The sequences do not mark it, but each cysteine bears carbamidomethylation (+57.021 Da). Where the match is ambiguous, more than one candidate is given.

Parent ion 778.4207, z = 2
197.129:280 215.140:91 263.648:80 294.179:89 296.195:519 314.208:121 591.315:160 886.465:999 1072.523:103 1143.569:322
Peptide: ITVVADAPPTPAEFK
Est. probability: 0.99
Not ruled out: n/a
Formula: C72H114N16O22
Calculated monoisotopic mass: 1554.8294 Da
Mass error: -1.6 ppm
Matched intensity: 97%
Bond coverage: 7 of 14
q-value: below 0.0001
Species: Caulobacter vibrioides
Observed mass: 1554.827 Da
Labelled peaks: 197.129 -> b2-H2O, 215.140 -> b2, 294.179 -> y2, 296.195 -> b3-H2O, 314.208 -> b3, 591.315 -> y5, 886.465 -> y8, 1072.523 -> y10, 1143.569 -> y11

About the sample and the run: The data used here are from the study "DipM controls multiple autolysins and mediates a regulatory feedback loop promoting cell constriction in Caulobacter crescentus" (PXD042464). Origin (species): Caulobacter vibrioides. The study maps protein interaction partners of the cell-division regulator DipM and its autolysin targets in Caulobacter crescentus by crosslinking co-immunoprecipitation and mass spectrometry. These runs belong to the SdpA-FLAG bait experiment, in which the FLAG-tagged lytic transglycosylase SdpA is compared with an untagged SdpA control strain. Experimental condition: strain: NA1000 derivative; material: cells; extract: anti-FLAG co-immunoprecipitation after formaldehyde crosslinking. Enzyme used for proteolysis: trypsin. Data were collected with HCD fragmentation on Q Exactive Plus.